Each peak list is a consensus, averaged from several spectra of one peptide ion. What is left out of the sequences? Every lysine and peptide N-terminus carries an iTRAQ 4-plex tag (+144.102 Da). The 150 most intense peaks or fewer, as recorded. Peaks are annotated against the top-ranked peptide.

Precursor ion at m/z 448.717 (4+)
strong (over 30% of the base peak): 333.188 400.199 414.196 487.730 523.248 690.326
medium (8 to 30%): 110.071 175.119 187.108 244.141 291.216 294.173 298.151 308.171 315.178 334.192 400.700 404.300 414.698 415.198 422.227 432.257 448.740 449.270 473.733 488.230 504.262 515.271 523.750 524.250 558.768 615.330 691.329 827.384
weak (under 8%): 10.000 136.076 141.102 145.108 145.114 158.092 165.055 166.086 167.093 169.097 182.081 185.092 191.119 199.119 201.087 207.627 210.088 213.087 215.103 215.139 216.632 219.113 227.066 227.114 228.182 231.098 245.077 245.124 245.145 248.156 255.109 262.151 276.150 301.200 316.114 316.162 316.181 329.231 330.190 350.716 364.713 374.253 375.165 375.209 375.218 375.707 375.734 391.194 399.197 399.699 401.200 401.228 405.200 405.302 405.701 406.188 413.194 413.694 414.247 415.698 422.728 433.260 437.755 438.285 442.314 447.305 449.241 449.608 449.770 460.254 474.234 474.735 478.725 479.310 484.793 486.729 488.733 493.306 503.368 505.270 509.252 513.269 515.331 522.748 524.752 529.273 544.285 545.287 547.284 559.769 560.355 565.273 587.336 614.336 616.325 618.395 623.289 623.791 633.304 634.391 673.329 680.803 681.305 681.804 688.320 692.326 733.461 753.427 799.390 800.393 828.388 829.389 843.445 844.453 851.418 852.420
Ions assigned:
m/z 175.119: y1
m/z 262.151: y2
m/z 333.188: y3
m/z 432.257: y4
m/z 216.632: y4^2
m/z 547.284: y5
m/z 276.150: b1
m/z 375.218: b2
m/z 504.262: b3
m/z 633.304: b4
m/z 690.326: b5
m/z 827.384: b6
m/z 414.196: b6^2
m/z 487.730: b7^2
m/z 523.248: b8^2
m/z 558.768: b9^2
m/z 623.289: b10^2
m/z 680.803: b11^2
m/z 158.092: y1-NH3
m/z 244.141: y2-H2O
m/z 245.124: y2-NH3
m/z 315.178: y3-H2O
m/z 316.162: y3-NH3
m/z 414.247: y4-H2O
m/z 207.627: y4-H2O^2
m/z 529.273: y5-H2O
m/z 478.725: b7-H2O^2
m/z 248.156: a1
m/z 799.390: a6
m/z 187.108: DV-CO internal
m/z 191.119: FA-CO internal
m/z 201.087: AE internal
m/z 215.103: DV internal
m/z 219.113: FA internal
m/z 227.066: ED-H2O internal
m/z 245.077: ED internal
m/z 316.114: EEG internal
m/z 413.194: GHFA internal
m/z 110.071: immonium H
m/z 145.108: whole tag
m/z 245.145: y2-H2O M+1
m/z 316.181: y3-H2O M+1
m/z 334.192: y3 M+1
m/z 414.698: b6^2 M+1
m/z 415.198: b6^2 M+2
m/z 415.698: b6^2 M+3
m/z 433.260: y4 M+1
m/z 488.230: b7^2 M+1
m/z 488.733: b7^2 M+2
m/z 505.270: b3 M+1
m/z 523.750: b8^2 M+1
m/z 524.250: b8^2 M+2
m/z 524.752: b8^2 M+3
m/z 623.791: b10^2 M+1
m/z 681.305: b11^2 M+1
m/z 681.804: b11^2 M+2
m/z 691.329: b5 M+1
m/z 692.326: b5 M+2
m/z 800.393: a6 M+1
m/z 828.388: b6 M+1
m/z 829.389: b6 M+2
Top hit: MVEEGHFAAEDVASR
Match probability: 0.99
Mods: only the fixed ones
Calculated monoisotopic mass: 1790.8379 Da
Residues whose order the peaks leave open: none

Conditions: Sample organism: Plasmodium falciparum. Fragmentation by HCD.